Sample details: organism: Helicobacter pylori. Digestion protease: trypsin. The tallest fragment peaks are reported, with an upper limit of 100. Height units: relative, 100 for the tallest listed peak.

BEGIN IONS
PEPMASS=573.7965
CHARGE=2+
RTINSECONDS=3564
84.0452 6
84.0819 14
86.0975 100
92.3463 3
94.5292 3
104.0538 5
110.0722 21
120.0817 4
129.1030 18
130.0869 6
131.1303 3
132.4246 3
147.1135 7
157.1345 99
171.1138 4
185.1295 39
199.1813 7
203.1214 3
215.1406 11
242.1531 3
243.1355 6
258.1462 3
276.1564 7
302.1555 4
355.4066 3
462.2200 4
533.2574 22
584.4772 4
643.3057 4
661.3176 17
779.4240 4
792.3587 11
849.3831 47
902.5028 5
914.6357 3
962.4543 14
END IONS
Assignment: ALLGMQAGEEK
Confidence: near certain, 99%
Formula: C48H83N13O17S
Calculated mass: 1145.5751 Da
Precursor error: +3.0 ppm
Matched intensity: 83%
Cleavages seen: 8 of 10
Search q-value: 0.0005
Species: Helicobacter pylori
Order not shown by the fragments: A1-L2, G8-E9
Annotated peaks:
ion	m/z
Imm-L/I	86.10
a2+	157.13
y8+	849.38
b2+	185.13
y5+	533.26
y1-H2O+	129.10
y6+	661.32
Imm-K-NH3	84.08
y9+	962.45
y7+	792.36
y2+	276.16
y1+	147.11
y1-NH3+	130.09
Imm-E-H2O	84.05
Imm-M	104.05
internal-LG	171.11
y6-H2O+	643.31
y4+	462.22
internal-LGM	302.16
y2-H2O+	258.15